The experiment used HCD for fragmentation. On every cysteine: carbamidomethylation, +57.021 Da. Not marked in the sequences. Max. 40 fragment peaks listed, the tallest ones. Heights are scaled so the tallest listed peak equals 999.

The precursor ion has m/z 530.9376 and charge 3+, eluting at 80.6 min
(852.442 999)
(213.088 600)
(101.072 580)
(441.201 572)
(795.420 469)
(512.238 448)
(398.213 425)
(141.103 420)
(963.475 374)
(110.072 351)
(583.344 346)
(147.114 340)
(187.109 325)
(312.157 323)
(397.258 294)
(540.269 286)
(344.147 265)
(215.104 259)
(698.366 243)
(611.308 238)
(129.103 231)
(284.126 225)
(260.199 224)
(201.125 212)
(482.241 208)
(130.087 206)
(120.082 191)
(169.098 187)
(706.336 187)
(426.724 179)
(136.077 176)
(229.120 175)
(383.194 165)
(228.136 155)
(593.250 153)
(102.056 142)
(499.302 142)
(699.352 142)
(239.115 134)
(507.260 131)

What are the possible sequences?
  APDVEVQGPDWHLK, very high, 99%

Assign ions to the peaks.
immonium Q	101.072
immonium E	102.056
immonium H	110.072
y1-H2O	129.103
y1-NH3	130.087
a2	141.103
y1	147.114
b2	169.098
int(DV-CO)	187.109
int(VE-CO)	201.125
int(PD)	213.088
int(DV)	215.104
int(VQ)	228.136
int(VE)	229.120
y2	260.199
b3	284.126
int(PDV)	312.157
int(DVE)	344.147
b4	383.194
y3	397.258
y6^2	398.213
y7^2	426.724
int(PDVE)	441.201
y8-NH3^2	482.241
y13^3	507.260
b5	512.238
int(PDVEV)	540.269
y4	583.344
b6	611.308
y5	698.366
y6	795.420
y7	852.442
y8-NH3	963.475